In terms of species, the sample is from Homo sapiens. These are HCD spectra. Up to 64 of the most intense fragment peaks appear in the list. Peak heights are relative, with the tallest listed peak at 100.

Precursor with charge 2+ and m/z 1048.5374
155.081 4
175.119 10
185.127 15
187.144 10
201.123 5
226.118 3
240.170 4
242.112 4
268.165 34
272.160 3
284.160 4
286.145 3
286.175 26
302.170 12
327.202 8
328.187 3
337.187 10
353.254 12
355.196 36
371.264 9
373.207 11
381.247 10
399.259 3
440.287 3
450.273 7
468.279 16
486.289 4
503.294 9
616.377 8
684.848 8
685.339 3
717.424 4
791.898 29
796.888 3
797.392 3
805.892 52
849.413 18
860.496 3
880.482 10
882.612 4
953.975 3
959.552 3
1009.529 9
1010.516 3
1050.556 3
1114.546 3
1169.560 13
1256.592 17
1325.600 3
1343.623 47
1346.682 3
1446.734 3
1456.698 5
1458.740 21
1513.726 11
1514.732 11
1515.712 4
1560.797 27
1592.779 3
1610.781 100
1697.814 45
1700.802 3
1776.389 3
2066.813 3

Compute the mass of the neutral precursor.
Neutral mass = 2 × (m/z − 1.00728) = 2095.060 Da.

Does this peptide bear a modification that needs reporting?
Yep: carbamidomethylation on C11.

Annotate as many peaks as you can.
int(PG) = 155.081; y1+ = 175.119; b2+ = 185.127; int(IS) = 201.123; int(SPG) = 242.112; b3-H2O+ = 268.165; int(TIS-H2O) = 284.160; b3+ = 286.175; int(TIS) = 302.170; int(ISPG) = 355.196; a4+ = 371.264; int(ATIS) = 373.207; b4-H2O+ = 381.247; b4+ = 399.259; b5-H2O+ = 468.279; b5+ = 486.289; y4+ = 503.294; y5+ = 616.377; y6+ = 717.424; y14-H2O++ = 796.888; y14-H2O++ isotope = 797.392; y14++ = 805.892; y15++ = 849.413; y7+ = 880.482; y8+ = 1009.529; y9+ = 1169.560; y10+ = 1256.592; y11+ = 1343.623; y12+ = 1456.698; y13+ = 1513.726; y13+ isotope = 1514.732; y14-H2O+ = 1592.779; y14+ = 1610.781; y15+ = 1697.814

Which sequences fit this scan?
IATISPGISSC[Carbamidomethyl]EYTLNTLR
Certainty: 99%
Other possibilities: none

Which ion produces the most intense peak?
Identity of m/z 1610.781: y14+ - the last 14 residues (PGISSCEYTLNTLR), charge 1+.

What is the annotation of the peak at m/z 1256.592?
m/z 1256.592 is labelled y10+, which refers to the last 10 residues (SCEYTLNTLR), charge 1+.

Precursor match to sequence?
A theoretical m/z of 1048.5383 puts the error at -0.8 ppm.